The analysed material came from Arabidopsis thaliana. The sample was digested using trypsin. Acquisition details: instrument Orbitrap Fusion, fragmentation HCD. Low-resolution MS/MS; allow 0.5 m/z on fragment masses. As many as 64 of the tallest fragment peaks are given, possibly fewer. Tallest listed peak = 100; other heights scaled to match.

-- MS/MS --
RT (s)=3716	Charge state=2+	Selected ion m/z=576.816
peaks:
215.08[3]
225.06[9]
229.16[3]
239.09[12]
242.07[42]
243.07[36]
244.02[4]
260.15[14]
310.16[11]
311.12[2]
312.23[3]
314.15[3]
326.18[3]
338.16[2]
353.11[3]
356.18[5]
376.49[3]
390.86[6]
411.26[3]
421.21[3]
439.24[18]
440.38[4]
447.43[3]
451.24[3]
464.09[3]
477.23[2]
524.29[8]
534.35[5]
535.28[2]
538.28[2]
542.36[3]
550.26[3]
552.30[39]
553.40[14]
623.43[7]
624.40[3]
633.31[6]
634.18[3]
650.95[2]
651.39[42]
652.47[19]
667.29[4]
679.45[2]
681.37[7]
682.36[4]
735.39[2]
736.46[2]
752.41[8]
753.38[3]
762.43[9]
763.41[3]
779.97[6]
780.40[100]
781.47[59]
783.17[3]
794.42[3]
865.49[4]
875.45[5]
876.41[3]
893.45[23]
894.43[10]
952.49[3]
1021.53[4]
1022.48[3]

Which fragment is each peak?
y2 260.15 | b2 239.09 | b3 310.16 | b4 439.24 | b5 552.30 | b6 651.39 | b7 780.40 | b8 893.45 | b9 1021.53 | y2-H2O 242.07 | y3-NH3 356.18 | b4-H2O 421.21 | b5-H2O 534.35 | b6-H2O 633.31 | b7-H2O 762.43 | b8-H2O 875.45 | a4 411.26 | a5 524.29 | a7 752.41 | a8 865.49 | b4 isotope 440.38 | b5-H2O isotope 535.28 | b5 isotope 553.40 | b6-H2O isotope 634.18 | b6 isotope 652.47 | b7-H2O isotope 763.41 | b7 isotope 781.47 | b8-H2O isotope 876.41 | b8 isotope 894.43 | b9 isotope 1022.48

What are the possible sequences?
THAELVELQL (confidence 99%)

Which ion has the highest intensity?
The peak at m/z 780.40 comes from b7, that is, the first 7 residues (THAELVE), charge 1+.

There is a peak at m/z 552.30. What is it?
The peak at m/z 552.30 is b5: the first 5 residues (THAEL), charge 1+.

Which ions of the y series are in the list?
y2.

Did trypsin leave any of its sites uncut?
None present.